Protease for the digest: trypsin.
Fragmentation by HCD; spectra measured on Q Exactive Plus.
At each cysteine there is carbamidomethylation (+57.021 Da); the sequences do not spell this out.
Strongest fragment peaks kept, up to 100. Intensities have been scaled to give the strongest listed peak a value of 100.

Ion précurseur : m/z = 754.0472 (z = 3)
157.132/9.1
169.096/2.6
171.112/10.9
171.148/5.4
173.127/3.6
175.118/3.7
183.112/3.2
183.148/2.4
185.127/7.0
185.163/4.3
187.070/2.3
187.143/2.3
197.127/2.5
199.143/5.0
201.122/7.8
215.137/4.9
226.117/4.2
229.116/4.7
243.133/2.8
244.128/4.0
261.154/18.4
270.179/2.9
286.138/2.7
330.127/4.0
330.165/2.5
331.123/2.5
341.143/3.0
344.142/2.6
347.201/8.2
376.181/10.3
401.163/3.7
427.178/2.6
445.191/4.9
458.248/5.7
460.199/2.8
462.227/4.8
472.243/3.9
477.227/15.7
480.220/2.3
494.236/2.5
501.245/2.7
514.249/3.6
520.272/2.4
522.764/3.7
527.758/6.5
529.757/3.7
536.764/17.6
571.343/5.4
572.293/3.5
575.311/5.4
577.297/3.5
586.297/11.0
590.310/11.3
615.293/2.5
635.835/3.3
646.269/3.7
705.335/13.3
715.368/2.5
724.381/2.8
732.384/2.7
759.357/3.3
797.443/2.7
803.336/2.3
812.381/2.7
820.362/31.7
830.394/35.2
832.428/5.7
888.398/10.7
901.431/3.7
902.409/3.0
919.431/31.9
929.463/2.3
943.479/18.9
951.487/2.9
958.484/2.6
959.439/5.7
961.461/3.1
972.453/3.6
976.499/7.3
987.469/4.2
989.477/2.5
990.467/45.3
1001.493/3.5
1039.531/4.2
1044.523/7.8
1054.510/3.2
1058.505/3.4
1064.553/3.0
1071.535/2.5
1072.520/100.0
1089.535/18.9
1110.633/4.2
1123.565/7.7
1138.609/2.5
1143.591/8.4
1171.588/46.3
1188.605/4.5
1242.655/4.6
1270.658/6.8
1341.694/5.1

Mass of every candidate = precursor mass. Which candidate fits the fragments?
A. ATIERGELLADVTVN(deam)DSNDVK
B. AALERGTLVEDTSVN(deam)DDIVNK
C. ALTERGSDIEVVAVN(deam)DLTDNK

Result: C, ALTERGSDIEVVAVN(deam)DLTDNK.

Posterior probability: 99%
Ions assigned: a2 = 157.132, VA internal = 171.112, VV-CO internal = 171.148, b2 = 185.127, LT-CO internal = 187.143, LT-H2O internal = 197.127, VV internal = 199.143, DI-CO internal = 201.122, LT internal = 215.137, DI internal = 229.116, IE internal = 243.133, y2-NH3 = 244.128, y2 = 261.154, VVA internal = 270.179, AVN(deam) internal = 286.138, VN(deam)D internal = 330.127, DLT internal = 330.165, TDN internal = 331.123, N(deam)DL internal = 344.142, y3 = 376.181, AVN(deam)D internal = 401.163, SDIE internal = 445.191, y4-NH3 = 460.199, b9^2+ = 472.243, y4 = 477.227, b10-H2O^2+ = 527.758, b10^2+ = 536.764, b11-H2O^2+ = 577.297, b11^2+ = 586.297, y5 = 590.310, b12^2+ = 635.835, y6 = 705.335, b7 = 715.368, y7-NH3 = 803.336, b8-H2O = 812.381, y7 = 820.362, b8 = 830.394, y8-NH3 = 902.409, y8 = 919.431, b9 = 943.479, y9-H2O = 972.453, y9 = 990.467, a10 = 1044.523, b10-H2O = 1054.510, y10-H2O = 1071.535, b10 = 1072.520, y10 = 1089.535, a11 = 1143.591, b11 = 1171.588, y11 = 1188.605, a12 = 1242.655, b12 = 1270.658, b13 = 1341.694